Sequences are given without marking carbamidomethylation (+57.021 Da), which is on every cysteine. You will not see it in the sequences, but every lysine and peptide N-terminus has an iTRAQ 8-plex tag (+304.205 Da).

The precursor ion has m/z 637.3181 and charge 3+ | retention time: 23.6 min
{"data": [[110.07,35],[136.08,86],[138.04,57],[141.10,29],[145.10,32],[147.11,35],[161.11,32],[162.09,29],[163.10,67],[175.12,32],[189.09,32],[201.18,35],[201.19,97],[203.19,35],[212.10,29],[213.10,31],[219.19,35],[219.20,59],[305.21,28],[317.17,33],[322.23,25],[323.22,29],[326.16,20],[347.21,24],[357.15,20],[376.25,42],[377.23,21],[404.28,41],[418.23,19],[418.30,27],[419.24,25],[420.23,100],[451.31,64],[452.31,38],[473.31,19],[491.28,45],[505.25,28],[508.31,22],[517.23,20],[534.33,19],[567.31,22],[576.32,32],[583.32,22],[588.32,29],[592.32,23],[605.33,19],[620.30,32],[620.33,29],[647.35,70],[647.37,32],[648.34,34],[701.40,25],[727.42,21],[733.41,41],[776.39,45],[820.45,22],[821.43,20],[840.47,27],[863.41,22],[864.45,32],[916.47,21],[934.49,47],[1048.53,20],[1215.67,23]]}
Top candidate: DAELSGGLSEAASAATR (confident, 99%)
Chemical formula: C71[13C]7H132N23[15N]O31 | Theoretical neutral mass: 1908.9696 Da | Error: -19.4 ppm | Intensity explained: 24% | Cleavages seen: 11 of 16 | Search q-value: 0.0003 | Order taken from the database: A12-A14, A15-R17
Annotated peaks: 347.21 y(3); 576.32 y(6); 647.35 y(7); 776.39 y(8); 863.41 y(9); 420.23 b(1); 491.28 b(2); 620.33 b(3); 733.41 b(4); 820.45 b(5); 934.49 b(7); 916.47 b(7)-H2O; 592.32 a(3)

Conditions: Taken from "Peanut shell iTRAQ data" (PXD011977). Taxon: Arachis hypogaea. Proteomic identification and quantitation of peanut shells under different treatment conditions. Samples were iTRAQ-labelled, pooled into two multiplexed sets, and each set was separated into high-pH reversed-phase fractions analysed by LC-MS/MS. The protein sample was treated with trypsin for digestion. The mass spectrometer was TripleTOF 5600.